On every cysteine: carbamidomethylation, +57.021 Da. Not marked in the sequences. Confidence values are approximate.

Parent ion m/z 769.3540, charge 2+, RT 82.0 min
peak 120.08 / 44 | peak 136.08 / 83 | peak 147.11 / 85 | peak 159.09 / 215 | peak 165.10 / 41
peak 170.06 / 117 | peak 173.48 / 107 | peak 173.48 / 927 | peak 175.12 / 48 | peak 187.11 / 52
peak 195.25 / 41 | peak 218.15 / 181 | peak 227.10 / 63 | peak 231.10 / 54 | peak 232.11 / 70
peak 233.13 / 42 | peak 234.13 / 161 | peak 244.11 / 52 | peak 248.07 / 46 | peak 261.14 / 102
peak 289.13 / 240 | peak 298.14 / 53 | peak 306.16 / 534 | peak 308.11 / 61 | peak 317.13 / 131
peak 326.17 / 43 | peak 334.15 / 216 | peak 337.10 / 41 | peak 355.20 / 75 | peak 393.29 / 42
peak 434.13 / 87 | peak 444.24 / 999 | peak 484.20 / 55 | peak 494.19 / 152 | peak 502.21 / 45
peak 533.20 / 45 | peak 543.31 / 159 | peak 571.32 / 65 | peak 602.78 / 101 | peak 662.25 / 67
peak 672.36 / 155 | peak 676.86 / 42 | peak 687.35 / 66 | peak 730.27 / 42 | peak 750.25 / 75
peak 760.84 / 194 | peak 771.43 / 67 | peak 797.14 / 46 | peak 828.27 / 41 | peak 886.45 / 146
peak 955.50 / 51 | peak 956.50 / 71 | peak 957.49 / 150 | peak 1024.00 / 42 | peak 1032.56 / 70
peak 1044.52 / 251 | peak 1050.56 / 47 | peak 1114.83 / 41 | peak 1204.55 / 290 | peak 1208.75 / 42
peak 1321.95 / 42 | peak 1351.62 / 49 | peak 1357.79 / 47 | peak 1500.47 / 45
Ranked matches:
* WFCSADVEVPEAK (99%)
Modified residues: only the fixed ones
Elemental formula: C69H100N16O22S
Monoisotopic mass: 1536.6919 Da
Precursor error: +1.0 ppm
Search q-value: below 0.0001
Source protein: Uncharacterized protein (CHLRE_04g218100v5, A8ISN1)
Protein positions: 104-116
Neutral mass: 1536.693 Da
Residues whose order the peaks leave open: P10-E11
Fragment ions: {"y1": 147.11, "y2": 218.15, "y4": 444.24, "y5": 543.31, "y6": 672.36, "y7": 771.43, "y8": 886.45, "y9": 957.49, "y10": 1044.52, "y11": 1204.55, "y11^2": 602.78, "y12": 1351.62, "b2": 334.15, "b3": 494.19, "a2": 306.16, "precursor-NH3^2": 760.84, "internal-PE": 227.10, "internal-CS": 248.07, "internal-PEA": 298.14, "internal-FC": 308.11, "internal-EVP": 326.17, "internal-CSAD": 434.13, "immonium F": 120.08, "immonium W": 159.09}

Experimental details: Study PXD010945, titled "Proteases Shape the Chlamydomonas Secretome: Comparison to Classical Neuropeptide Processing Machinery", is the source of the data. Material from Chlamydomonas reinhardtii was analysed. Experimental condition: material: soluble secretome of mating gametes; extract: SDS-PAGE gel slice, tryptic digest. Enzymatic digestion was performed using trypsin. Spectra were recorded on Orbitrap Fusion using HCD fragmentation.